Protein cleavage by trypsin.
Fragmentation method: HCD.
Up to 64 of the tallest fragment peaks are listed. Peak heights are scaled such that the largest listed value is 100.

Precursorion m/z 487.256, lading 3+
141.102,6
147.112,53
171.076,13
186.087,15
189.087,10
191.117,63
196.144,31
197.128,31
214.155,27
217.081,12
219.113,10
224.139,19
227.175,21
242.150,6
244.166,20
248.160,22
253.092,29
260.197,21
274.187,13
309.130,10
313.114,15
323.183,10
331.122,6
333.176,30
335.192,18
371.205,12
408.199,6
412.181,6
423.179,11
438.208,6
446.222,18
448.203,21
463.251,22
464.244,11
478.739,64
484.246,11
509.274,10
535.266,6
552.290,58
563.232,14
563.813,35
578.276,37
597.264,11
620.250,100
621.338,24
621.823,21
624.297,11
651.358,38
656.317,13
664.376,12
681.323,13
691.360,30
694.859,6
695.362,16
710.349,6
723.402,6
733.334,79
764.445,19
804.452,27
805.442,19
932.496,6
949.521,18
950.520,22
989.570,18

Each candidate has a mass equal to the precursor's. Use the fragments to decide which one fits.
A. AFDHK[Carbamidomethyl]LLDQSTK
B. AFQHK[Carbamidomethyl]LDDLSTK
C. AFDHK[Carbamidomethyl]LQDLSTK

Select A (AFDHK[Carbamidomethyl]LLDQSTK). Matched b and y ions per candidate: 13 for A, 6 for B and 11 for C.

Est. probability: 0.85
Annotation: 147.112 [y1 +K], 248.160 [y2 +T], 335.192 [y3 +S], 463.251 [y4 +Q], 578.276 [y5 +D], 691.360 [y6 +L], 804.452 [y7 +L], 989.570 [y8 +K[Carbamidomethyl]], 563.813 [y9^2 +H], 621.338 [y10^2 +D], 694.859 [y11^2 +F], 219.113 [b2 +AF], 656.317 [b5 +DHK[Carbamidomethyl]], 446.222 [y4-NH3], 191.117 [a2], 313.114 [internal-DQS-H2O], 331.122 [internal-DQS], 438.208 [internal-DHK[Carbamidomethyl]]